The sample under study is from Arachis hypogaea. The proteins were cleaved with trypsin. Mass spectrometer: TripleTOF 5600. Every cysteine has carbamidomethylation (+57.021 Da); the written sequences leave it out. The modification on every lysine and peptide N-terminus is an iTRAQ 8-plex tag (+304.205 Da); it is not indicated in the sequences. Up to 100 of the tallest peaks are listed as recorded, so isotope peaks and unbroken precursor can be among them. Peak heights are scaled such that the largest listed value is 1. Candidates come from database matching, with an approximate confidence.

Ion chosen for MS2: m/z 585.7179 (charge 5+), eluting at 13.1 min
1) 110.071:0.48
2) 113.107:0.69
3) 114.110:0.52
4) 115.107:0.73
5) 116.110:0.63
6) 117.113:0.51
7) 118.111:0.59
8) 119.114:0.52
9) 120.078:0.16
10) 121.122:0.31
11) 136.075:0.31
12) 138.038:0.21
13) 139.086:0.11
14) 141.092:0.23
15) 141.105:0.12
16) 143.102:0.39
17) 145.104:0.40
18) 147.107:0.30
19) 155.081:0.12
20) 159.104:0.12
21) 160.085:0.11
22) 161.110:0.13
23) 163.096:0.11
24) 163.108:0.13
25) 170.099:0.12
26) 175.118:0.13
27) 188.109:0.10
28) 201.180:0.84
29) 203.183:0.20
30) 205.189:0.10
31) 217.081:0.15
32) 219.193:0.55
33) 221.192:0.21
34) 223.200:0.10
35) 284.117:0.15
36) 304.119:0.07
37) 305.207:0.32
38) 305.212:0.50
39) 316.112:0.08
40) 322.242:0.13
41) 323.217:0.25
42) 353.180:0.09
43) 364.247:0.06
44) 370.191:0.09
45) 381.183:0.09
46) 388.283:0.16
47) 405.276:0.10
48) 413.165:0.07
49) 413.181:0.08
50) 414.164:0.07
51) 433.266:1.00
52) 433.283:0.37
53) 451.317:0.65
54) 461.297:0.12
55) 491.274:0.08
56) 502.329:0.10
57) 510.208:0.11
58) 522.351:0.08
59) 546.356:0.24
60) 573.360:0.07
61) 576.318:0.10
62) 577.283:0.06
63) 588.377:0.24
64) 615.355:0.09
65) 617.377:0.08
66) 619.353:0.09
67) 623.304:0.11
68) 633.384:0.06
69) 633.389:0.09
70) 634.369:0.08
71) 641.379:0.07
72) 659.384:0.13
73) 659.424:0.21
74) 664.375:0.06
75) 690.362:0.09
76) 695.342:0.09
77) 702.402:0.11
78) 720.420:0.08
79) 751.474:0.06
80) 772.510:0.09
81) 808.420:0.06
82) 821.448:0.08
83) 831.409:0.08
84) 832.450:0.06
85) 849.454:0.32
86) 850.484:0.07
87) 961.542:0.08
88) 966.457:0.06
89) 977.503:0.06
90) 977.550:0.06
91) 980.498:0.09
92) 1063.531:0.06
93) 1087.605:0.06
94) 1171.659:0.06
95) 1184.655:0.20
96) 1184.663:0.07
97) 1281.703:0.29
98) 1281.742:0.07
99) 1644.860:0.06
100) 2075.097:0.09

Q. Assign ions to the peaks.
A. y1 +K = 451.317, y2 +H = 588.377, y3 +A = 659.424, y4 +I = 772.510, y7 +GEE = 1087.605, y8 +P = 1184.655, y9 +P = 1281.703, b1 +Q = 433.266, b2 +I = 546.356, b3 +S = 633.389, b4 +S = 720.420, b5 +E = 849.454, b6 +M = 980.498, b4-H2O = 702.402, b5-NH3 = 832.450, a1 = 405.276, int GEE = 316.112, int PGEE = 413.165, int PPGEEI = 623.304, int ACK = 664.375, imm(H) = 110.071, cleaved tag = 305.212, tag reporter = 113.107, tag reporter = 114.110, tag reporter = 115.107, tag reporter = 116.110, tag reporter = 117.113, tag reporter = 118.111, tag reporter = 119.114, tag reporter = 121.122

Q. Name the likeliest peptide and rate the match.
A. QISSEMACKPPGEEIAHK (0.99)

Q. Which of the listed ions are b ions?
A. b1, b2, b3, b4, b5 and b6.

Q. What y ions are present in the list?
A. y1, y2, y3, y4, y7, y8 and y9.

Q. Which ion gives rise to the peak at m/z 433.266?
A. The identity of the m/z 433.266 peak is b1: the first residue (Q), charge 1+.